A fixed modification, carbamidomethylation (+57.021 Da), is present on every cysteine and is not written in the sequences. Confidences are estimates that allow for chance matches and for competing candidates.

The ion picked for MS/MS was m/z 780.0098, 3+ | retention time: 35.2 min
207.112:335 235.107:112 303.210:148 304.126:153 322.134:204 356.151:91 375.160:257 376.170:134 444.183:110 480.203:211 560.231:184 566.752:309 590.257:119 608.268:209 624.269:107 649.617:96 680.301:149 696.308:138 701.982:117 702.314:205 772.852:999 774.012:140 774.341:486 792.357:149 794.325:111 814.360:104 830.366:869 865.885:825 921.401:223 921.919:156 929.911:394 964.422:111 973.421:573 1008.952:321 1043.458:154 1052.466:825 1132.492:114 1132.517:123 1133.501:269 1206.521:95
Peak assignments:
207.112  a2
235.107  b2
303.210  y2
304.126  b3-H2O
322.134  b3
375.160  b4-H2O
480.203  b5
566.752  y9++
590.257  b6-H2O
608.268  b6
624.269  y10++
772.852  y13++
774.012  prec-H2O+++
774.341  prec-NH3+++
792.357  y6
794.325  b8
830.366  y14++
865.885  y15++
921.401  y16-NH3++
929.911  y16++
964.422  y17-H2O++
973.421  y17++
1008.952  y18++
1043.458  y19-H2O++
1052.466  y19++
1132.517  y9
1206.521  b12
Assignment: SFSASQADPLSDPDQMNEDKR
How sure: firm, 99%
Alternative assignments: -
Mods: none | Chemical formula: C95H148N28O39S | Explained intensity: 82% | Backbone bonds with an ion: 11 of 20 | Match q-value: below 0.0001 | Taxon: Homo sapiens | Residues whose order the peaks leave open: S1-F2, P9-S11, P13-Q15, M16-D19, K20-R21

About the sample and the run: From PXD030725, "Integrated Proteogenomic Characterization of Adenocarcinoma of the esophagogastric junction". Derived from Homo sapiens. Conditions of this sample: material: esophagogastric junction tissue. Digestion enzyme: trypsin. The peptides were measured on autoflex.